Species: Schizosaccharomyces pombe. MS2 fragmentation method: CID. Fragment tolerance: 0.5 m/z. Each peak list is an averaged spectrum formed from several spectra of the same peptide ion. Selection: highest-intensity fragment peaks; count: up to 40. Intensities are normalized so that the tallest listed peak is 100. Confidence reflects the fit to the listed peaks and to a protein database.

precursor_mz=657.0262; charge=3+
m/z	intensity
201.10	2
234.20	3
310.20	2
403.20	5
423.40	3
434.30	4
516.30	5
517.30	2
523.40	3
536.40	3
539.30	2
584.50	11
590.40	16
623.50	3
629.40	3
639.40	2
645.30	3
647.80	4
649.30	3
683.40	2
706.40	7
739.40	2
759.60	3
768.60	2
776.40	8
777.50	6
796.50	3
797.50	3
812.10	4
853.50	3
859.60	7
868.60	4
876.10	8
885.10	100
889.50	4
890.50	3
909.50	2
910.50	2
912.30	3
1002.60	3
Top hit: TVPSVAAIIYTFGSQSISK
P(correct): 90%
PTMs: none | Molecular formula: C90H145N21O28 | Calculated monoisotopic mass: 1968.0568 Da | Intensity explained: 52% | Backbone bonds with an ion: 8 of 18 | Species: Schizosaccharomyces pombe
Fragment matches:
201.10	2	b2
234.20	3	y2
310.20	2	?
403.20	5	?
423.40	3	?
434.30	4	y4
516.30	5	?
517.30	2	?
523.40	3	?
536.40	3	?
539.30	2	?
584.50	11	?
590.40	16	?
623.50	3	?
629.40	3	?
639.40	2	?
645.30	3	?
647.80	4	?
649.30	3	y6
683.40	2	?
706.40	7	y7
739.40	2	b8
759.60	3	?
768.60	2	b15^2
776.40	8	?
777.50	6	?
796.50	3	?
797.50	3	?
812.10	4	b16^2
853.50	3	y8
859.60	7	?
868.60	4	b17^2
876.10	8	?
885.10	100	y17^2
889.50	4	?
890.50	3	?
909.50	2	?
910.50	2	?
912.30	3	?
1002.60	3	?